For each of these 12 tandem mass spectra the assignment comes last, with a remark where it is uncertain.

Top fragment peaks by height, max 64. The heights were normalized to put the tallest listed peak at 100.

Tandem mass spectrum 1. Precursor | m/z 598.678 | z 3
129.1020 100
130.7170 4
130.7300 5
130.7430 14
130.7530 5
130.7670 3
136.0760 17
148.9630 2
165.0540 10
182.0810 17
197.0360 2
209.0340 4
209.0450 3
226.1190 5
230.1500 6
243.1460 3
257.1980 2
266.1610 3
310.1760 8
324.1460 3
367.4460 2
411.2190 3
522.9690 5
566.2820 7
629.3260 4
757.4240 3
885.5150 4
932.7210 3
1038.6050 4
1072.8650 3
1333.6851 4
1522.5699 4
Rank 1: KNWHKSKKKAFTKY
Match confidence: firm
Backbone bonds with an ion: 8 of 13
Peaks accounted for: 182.0810 = y(1); 136.0760 = Y immonium; 310.1760 = y(2); 566.2820 = b(4); 226.1190 = b(2)-NH3; 629.3260 = y(5); 885.5150 = y(7); 757.4240 = y(6); 411.2190 = y(3); 243.1460 = b(2)

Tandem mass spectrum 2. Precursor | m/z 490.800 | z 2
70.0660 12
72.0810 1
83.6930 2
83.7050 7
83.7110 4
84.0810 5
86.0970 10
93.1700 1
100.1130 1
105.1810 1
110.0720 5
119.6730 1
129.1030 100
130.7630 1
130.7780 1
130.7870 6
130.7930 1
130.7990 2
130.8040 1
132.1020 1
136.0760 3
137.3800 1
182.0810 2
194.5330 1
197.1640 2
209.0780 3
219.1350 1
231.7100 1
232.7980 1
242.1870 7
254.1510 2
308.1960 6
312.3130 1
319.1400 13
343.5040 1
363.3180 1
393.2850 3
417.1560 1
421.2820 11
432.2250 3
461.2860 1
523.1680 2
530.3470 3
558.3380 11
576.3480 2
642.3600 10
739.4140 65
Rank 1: no reliable match

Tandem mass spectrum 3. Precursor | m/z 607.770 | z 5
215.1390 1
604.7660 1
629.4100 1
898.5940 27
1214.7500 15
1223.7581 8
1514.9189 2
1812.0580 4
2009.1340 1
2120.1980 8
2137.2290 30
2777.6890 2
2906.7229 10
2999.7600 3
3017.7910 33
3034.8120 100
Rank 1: KENLRKFYKGKKYKPLDLRPKKTR
Match confidence: good
Backbone bonds with an ion: 6 of 23
Peaks accounted for: 3034.8120 = precursor; 2137.2290 = b(17); 898.5940 = y(7); 2906.7229 = y(23); 1223.7581 = y(10); 2120.1980 = b(17)-NH3; 1812.0580 = b(14); 2777.6890 = y(22); 1514.9189 = y(12); 629.4100 = y(5)

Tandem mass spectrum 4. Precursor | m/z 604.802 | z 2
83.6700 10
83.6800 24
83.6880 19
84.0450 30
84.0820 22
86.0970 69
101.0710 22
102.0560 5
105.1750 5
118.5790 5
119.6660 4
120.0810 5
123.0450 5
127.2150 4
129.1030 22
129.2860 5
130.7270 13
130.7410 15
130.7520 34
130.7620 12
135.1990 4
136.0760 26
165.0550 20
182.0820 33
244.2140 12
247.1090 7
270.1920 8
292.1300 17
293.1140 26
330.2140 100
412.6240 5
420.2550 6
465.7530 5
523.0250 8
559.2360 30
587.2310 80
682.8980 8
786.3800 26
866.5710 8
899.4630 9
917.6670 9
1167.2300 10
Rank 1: KLWDNELQY
Match confidence: good
Backbone bonds with an ion: 3 of 8
Peaks accounted for: 86.0970 = L/I immonium; 182.0820 = y(1); 84.0450 = E-H2O immonium; 786.3800 = b(6); 136.0760 = Y immonium; 293.1140 = y(2)-NH3; 101.0710 = Q immonium; 84.0820 = K-NH3 immonium; 292.1300 = y(2)-H2O; 899.4630 = b(7); 102.0560 = E immonium

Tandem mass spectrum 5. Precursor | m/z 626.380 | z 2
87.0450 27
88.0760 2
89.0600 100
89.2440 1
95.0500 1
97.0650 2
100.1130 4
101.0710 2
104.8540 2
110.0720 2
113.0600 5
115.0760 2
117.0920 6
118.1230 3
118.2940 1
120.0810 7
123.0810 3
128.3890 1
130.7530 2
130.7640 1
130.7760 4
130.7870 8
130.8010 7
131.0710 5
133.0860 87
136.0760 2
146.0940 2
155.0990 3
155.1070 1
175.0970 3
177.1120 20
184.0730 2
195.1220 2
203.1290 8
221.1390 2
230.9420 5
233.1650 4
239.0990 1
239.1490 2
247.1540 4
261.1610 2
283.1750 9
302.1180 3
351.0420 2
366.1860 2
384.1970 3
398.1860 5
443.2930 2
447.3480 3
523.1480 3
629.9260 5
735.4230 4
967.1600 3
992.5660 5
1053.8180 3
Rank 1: no peptide assigned

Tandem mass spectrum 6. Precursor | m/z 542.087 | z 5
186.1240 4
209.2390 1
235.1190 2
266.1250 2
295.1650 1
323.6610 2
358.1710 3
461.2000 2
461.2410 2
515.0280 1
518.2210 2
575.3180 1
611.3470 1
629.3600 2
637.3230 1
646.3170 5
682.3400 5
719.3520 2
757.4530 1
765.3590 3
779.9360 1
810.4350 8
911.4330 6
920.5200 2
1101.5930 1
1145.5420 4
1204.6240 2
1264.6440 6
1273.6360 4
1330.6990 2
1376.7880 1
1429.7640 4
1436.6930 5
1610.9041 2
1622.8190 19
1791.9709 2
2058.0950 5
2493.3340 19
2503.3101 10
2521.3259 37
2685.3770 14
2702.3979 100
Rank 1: not identified

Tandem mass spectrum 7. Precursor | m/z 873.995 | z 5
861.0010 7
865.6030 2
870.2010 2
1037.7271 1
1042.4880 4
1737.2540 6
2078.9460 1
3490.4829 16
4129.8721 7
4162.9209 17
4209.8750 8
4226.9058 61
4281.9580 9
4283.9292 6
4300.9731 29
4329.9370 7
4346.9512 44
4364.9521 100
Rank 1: unknown

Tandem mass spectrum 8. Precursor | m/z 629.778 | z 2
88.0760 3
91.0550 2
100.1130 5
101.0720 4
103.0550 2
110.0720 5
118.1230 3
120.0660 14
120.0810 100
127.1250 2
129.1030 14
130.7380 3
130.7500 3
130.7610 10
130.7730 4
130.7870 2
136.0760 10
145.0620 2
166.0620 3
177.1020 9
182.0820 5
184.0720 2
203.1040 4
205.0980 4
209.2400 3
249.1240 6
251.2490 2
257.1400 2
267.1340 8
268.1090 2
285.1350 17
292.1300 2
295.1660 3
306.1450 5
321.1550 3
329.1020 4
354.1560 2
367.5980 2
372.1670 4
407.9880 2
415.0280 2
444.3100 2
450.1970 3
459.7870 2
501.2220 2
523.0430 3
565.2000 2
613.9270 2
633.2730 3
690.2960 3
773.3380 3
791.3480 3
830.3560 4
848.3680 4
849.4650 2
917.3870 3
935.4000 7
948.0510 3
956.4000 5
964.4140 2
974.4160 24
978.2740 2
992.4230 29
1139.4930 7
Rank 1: FHSFGGGTGSGFT
Match confidence: firm
Backbone bonds with an ion: 9 of 12
Peaks accounted for: 120.0810 = F immonium; 992.4230 = b(11); 974.4160 = y(11); 285.1350 = b(2); 120.0660 = y(1); 177.1020 = internal-FG-CO; 267.1340 = y(2); 1139.4930 = b(12); 935.4000 = b(10); 249.1240 = y(2)-H2O; 306.1450 = y(3)-H2O; 110.0720 = H immonium; 830.3560 = b(9)-H2O; 372.1670 = b(3); 848.3680 = b(9); 205.0980 = internal-FG; 450.1970 = y(5)-H2O; 791.3480 = b(8); 690.2960 = b(7); 917.3870 = b(10)-H2O; 773.3380 = b(8)-H2O; 633.2730 = b(6); 257.1400 = a(2); 354.1560 = b(3)-H2O; 145.0620 = internal-GS; 501.2220 = b(4)-H2O; 292.1300 = internal-SFG

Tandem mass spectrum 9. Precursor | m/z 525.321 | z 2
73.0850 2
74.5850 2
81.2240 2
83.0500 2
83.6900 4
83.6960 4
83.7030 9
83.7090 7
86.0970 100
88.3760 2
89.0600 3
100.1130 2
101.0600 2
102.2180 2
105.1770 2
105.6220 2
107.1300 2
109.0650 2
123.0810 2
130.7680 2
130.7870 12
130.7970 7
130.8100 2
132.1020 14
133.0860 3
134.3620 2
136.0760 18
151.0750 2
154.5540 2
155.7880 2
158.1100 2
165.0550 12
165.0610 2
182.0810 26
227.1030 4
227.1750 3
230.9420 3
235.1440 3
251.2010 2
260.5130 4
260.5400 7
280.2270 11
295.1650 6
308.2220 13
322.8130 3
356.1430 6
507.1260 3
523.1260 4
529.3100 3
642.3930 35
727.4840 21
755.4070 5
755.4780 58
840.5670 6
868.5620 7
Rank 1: RIASTLLLY
Match confidence: fair
Peaks accounted for: 86.0970 = L/I immonium; 755.4780 = b(7); 642.3930 = b(6); 182.0810 = y(1); 727.4840 = a(7); 136.0760 = Y immonium; 868.5620 = b(8); 295.1650 = y(2); 840.5670 = a(8); 529.3100 = b(5); 227.1750 = internal-LL

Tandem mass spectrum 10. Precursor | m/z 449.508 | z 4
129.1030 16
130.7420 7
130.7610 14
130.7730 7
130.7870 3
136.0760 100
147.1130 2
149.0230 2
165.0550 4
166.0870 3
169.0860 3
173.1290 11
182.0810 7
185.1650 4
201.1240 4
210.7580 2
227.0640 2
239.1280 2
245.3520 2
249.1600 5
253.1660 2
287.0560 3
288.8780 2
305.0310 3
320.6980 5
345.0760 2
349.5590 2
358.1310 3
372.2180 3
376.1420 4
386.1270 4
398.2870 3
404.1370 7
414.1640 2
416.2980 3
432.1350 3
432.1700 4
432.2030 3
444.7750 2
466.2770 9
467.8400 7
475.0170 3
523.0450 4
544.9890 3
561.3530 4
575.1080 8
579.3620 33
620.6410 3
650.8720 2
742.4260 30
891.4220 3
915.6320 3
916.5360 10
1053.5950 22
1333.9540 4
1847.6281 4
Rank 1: VIRRDYLHYIRKY
Match confidence: good
Backbone bonds with an ion: 6 of 12
Peaks accounted for: 136.0760 = Y immonium; 579.3620 = y(4); 742.4260 = y(5); 1053.5950 = b(8); 916.5360 = b(7); 466.2770 = y(3); 182.0810 = y(1); 320.6980 = b(5)++; 561.3530 = y(4)-H2O; 185.1650 = a(2); 398.2870 = internal-IRK

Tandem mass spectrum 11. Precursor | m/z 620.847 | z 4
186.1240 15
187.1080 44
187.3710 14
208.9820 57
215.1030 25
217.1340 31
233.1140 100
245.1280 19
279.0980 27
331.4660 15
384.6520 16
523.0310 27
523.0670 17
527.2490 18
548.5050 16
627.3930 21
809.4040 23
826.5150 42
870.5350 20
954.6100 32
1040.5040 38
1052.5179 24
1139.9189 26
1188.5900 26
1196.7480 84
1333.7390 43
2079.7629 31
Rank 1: GGKKGAKKKVVDPFSKKDWYDV
Match confidence: tentative
Peaks accounted for: 233.1140 = y(2); 1196.7480 = b(12); 1040.5040 = y(8); 215.1030 = y(2)-H2O; 627.3930 = b(7); 186.1240 = b(4)++

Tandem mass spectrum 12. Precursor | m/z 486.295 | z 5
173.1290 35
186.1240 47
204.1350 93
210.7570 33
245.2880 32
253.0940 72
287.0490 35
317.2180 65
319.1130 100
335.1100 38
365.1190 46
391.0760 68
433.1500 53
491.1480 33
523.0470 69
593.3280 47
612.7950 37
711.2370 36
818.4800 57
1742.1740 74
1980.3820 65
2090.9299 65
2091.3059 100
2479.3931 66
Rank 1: HDVFVRKVKMLKKPKFELGK
Match confidence: good
Backbone bonds with an ion: 5 of 19
Peaks accounted for: 204.1350 = y(2); 253.0940 = b(2); 317.2180 = y(3); 818.4800 = y(7); 593.3280 = y(5); 186.1240 = y(2)-H2O

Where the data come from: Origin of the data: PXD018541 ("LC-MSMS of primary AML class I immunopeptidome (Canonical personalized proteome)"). Organism(s): Homo sapiens. No protease was used to prepare these peptides. Acquired on Q Exactive HF.